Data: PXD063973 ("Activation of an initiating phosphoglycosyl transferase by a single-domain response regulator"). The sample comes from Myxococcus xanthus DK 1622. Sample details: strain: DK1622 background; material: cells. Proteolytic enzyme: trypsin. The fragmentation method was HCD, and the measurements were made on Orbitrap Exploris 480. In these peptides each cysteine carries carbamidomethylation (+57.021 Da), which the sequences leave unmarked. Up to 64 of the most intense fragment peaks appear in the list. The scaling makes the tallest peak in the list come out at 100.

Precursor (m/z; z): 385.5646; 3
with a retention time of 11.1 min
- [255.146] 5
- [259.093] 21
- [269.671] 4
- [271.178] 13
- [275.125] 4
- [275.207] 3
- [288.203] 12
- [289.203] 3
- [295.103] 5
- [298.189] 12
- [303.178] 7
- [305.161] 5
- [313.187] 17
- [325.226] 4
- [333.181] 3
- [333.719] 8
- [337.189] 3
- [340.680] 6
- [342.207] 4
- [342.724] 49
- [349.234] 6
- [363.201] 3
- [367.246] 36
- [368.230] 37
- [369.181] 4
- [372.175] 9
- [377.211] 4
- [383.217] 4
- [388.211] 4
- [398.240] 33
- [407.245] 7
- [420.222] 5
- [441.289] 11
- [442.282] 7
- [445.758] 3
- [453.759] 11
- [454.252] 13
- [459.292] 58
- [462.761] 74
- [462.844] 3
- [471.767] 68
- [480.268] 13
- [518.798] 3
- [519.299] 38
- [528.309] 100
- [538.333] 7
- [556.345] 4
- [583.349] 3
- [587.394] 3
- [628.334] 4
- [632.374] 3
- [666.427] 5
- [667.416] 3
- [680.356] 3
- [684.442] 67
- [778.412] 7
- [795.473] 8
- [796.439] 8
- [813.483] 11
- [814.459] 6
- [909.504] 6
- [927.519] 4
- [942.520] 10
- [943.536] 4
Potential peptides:
1) VIEEPKPSKK - confident, 99%
Molecular formula: C52H91N13O16 | Calculated mass: 1153.6707 Da | Precursor error: +1.1 ppm | Share of listed intensity explained: 66% | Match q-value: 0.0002 | Protein match: Large ribosomal subunit protein bL19 (rplS, Q1D6I1) | Location: 113-122 | Neutral mass: 1153.672 Da
Annotated peaks: 528.309 = y9^2, 462.761 = y8-H2O^2, 471.767 = y8^2, 684.442 = y6, 459.292 = y4, 342.724 = y6^2, 519.299 = y9-H2O^2, 398.240 = y7-H2O^2, 259.093 = EE internal, 313.187 = KPS internal, 813.483 = y7, 942.520 = y8, 372.175 = IEE internal, 795.473 = y7-H2O, 333.719 = y6-H2O^2, 407.245 = y7^2, 538.333 = PKPSK internal, 666.427 = y6-H2O, 342.207 = b3, 667.416 = y6-NH3, 275.207 = y2